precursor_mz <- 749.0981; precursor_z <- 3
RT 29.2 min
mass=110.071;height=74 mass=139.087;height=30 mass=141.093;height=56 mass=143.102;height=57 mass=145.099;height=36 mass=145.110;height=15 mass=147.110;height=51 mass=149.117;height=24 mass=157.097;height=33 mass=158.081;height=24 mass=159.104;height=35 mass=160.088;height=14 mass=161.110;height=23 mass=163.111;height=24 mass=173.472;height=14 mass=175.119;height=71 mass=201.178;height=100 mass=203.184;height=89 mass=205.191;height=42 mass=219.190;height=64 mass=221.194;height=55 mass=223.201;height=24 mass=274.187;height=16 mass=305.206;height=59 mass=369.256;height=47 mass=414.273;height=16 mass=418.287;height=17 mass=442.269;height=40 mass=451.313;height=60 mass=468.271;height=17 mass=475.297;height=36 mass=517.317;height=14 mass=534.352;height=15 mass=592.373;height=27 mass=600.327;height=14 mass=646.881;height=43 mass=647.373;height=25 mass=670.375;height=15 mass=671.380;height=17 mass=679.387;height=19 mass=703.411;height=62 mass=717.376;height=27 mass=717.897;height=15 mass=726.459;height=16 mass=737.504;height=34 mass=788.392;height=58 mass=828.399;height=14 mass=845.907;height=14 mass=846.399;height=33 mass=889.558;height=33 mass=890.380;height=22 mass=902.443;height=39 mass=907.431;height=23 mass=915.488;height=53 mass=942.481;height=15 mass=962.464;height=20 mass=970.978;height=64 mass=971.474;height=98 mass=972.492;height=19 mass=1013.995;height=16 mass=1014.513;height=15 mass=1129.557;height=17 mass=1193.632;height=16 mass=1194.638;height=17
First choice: [iTRAQ8plex]-K[iTRAQ8plex]PDTIEVQQM[Oxidation]K[iTRAQ8plex]
Confidence: 0.90
Precursor mass error: -8.5 ppm
Annotated peaks:
b1(2+): 369.256
y1: 451.313
b3(2+): 475.297
y2-CH4SO: 534.352
b6(2+): 646.881
b1: 737.504

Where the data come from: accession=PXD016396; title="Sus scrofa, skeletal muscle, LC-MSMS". Material from Sus scrofa domesticus was analysed. Conditions of this sample: run type: fraction series; strain: Duroc x Landrace x Large White crossbred; material: longissimus dorsi skeletal muscle; multiplexed diets: control (1.31% lysine), lysine deficiency (0.83% lysine), lysine rescue, pooled reference; fraction: 12. Proteolysis: trypsin. The peptide ions were fragmented by HCD; the mass spectrometer was Orbitrap Fusion.